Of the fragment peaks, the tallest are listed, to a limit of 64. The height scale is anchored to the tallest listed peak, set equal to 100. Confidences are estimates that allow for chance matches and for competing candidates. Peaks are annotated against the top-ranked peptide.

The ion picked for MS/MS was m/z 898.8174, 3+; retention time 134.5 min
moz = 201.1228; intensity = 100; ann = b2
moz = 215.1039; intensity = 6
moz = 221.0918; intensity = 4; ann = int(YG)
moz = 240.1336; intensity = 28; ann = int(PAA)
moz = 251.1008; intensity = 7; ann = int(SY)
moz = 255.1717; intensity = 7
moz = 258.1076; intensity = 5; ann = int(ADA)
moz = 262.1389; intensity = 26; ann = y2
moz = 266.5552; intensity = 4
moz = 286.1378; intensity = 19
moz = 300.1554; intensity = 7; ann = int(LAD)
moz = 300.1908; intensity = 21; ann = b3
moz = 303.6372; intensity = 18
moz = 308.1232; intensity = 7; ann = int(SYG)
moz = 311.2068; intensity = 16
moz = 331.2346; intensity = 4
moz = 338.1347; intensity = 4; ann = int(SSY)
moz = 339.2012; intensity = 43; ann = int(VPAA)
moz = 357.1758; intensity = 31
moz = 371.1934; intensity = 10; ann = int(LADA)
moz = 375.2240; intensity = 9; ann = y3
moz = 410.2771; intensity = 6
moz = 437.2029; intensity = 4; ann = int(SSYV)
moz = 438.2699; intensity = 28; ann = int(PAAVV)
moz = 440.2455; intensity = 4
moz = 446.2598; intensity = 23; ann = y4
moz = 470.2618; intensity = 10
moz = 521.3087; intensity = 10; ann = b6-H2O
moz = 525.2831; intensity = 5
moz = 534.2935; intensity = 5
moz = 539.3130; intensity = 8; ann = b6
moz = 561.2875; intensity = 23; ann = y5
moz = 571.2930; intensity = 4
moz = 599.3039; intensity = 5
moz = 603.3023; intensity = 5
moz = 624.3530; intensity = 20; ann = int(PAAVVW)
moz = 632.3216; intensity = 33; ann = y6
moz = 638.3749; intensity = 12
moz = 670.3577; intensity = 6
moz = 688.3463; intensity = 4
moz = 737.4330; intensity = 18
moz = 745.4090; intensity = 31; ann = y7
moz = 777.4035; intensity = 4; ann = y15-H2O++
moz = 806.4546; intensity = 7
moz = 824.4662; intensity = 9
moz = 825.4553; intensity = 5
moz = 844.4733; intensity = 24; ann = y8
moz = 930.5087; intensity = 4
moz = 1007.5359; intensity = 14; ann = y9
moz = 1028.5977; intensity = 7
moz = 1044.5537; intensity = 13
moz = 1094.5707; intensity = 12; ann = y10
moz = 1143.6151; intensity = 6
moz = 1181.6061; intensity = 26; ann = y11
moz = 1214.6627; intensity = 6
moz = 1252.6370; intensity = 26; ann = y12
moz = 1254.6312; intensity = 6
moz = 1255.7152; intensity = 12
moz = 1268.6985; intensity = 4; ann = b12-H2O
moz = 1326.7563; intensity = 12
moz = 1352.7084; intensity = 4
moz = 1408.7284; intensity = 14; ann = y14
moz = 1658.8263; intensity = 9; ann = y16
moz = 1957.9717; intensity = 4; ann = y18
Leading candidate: SLVPAAVVWLSYGVASSYVLADAIDK (0.99)
Error: -0.5 ppm
Intensity explained: 67%
Bond coverage: 17 of 25
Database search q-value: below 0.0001
Organism: Homo sapiens
Residues whose order the peaks leave open: S1-L2, P4-A6, W9-L10, S11-Y12, G13-V14, D25-K26

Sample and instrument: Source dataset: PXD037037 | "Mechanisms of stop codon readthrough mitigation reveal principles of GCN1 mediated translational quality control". Species in the dataset: Caenorhabditis elegans and Homo sapiens. The sample was digested using trypsin. Tandem mass spectra were obtained on Q Exactive HF by means of HCD fragmentation.